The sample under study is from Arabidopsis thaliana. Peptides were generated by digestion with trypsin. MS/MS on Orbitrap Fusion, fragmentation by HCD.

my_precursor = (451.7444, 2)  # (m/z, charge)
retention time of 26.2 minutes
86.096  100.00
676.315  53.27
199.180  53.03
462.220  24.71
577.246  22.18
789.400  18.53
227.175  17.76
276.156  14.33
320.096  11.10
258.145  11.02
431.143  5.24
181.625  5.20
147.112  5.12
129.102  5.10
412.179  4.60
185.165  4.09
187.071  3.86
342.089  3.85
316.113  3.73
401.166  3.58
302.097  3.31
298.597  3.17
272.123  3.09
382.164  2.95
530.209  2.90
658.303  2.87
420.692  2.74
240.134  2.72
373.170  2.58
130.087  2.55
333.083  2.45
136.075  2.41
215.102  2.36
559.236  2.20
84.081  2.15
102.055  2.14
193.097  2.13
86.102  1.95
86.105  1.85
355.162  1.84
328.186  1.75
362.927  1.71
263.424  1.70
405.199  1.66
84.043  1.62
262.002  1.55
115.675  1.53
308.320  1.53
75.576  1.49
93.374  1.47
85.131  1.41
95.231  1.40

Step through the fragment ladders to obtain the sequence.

The neutral mass calculated from the precursor m/z 451.7444 and charge 2+ is 901.474 Da.

y series, reading in from the C-terminus, initial value water plus a proton (19.018):
y1 147.112: +128.094 = K
y2 276.156: +129.044 = E
y3 405.199: +129.043 = E
y4 462.220: +57.021 = G
y5 577.246: +115.026 = D
y6 676.315: +99.069 = V
y7 789.400: +113.085 = L/I
The gap from the last y ion to the whole peptide (MH+) is 113.08, which corresponds to L/I

This spectrum was matched to ILVDGEEK, which has a computed mass of 901.476 Da. The mass differences alone cannot distinguish L from I.

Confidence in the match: very high
Ion assignments: 147.112 = y1, 276.156 = y2, 405.199 = y3, 462.220 = y4, 577.246 = y5, 676.315 = y6, 789.400 = y7, 227.175 = b2, 129.102 = y1-H2O, 130.087 = y1-NH3, 258.145 = y2-H2O, 559.236 = y5-H2O, 658.303 = y6-H2O, 199.180 = a2, 187.071 = internal-GE, 215.102 = internal-VD, 272.123 = internal-VDG, 302.097 = internal-DGE, 316.113 = internal-GEE, 328.186 = internal-LVD, 401.166 = internal-VDGE, 431.143 = internal-DGEE, 84.043 = imm. E-H2O, 84.081 = imm. K-NH3, 86.096 = imm. L/I, 102.055 = imm. E